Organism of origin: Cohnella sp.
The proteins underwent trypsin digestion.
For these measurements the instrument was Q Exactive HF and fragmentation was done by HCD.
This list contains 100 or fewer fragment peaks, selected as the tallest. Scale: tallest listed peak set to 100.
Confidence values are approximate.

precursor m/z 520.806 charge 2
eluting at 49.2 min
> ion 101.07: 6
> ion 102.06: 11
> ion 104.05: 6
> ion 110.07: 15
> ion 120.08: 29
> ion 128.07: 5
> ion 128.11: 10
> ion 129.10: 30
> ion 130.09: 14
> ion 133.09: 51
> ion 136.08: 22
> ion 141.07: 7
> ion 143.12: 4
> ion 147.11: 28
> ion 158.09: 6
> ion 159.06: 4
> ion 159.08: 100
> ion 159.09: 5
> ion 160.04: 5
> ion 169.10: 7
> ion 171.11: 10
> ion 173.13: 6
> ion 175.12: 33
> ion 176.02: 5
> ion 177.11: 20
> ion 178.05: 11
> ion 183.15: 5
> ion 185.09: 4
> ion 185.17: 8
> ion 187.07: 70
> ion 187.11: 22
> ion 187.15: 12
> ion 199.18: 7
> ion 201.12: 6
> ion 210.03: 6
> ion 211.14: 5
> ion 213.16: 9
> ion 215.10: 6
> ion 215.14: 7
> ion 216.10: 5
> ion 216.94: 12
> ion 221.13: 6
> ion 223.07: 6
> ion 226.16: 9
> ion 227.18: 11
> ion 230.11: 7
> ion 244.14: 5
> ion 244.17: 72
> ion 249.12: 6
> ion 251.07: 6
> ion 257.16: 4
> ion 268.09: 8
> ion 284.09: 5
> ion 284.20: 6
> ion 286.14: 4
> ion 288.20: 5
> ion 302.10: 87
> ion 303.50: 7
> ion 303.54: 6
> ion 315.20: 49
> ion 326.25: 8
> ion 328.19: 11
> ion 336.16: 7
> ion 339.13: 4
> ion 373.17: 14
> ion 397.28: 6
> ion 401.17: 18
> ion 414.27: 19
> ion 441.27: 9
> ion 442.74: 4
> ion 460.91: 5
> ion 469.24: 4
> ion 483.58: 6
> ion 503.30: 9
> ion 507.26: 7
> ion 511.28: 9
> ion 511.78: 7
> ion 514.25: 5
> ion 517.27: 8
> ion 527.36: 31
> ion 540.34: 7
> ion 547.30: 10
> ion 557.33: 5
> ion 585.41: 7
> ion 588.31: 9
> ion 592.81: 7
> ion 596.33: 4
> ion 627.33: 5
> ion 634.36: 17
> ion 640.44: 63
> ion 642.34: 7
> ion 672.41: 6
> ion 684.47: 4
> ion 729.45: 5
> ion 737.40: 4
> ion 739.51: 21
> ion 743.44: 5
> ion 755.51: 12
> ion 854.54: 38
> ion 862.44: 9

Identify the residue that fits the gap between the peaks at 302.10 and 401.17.
It works out to 99.07, which fits valine (V) (residue mass 99.07).

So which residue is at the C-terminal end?
Lysine, i.e. K.

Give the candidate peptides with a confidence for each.
DADVLLVAPK (confidence 99%)

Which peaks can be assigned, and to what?
129.10: y1-H2O; 130.09: y1-NH3; 143.12: internal VA-CO; 147.11: y1; 159.08: a2; 169.10: internal AP; 171.11: internal VA; 185.17: internal VL-CO; 187.07: b2; 187.11: internal DV-CO; 199.18: internal LL-CO; 213.16: internal VL; 215.10: internal DV; 226.16: y2-H2O; 227.18: internal LL; 244.17: y2; 284.09: b3-H2O; 284.20: internal LVA; 302.10: b3; 315.20: y3; 326.25: internal VLL; 328.19: internal DVL; 373.17: a4; 397.28: internal LLVA; 401.17: b4; 414.27: y4; 441.27: internal DVLL; 514.25: b5; 527.36: y5; 627.33: b6; 640.44: y6; 739.51: y7; 854.54: y8

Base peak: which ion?
The ion a2 gives the peak at m/z 159.08; it corresponds to the first 2 residues (DA), charge 1+, minus CO.

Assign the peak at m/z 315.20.
m/z 315.20 corresponds to y3, i.e. the last 3 residues (APK), charge 1+.

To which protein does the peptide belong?
Ketol-acid reductoisomerase (NADP(+)) (ilvC, A0A3D9IX46, Cohnella phaseoli), residues 122 to 131; the same sequence is also encoded elsewhere (other genes: 1).

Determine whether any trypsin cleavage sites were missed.
No site was missed.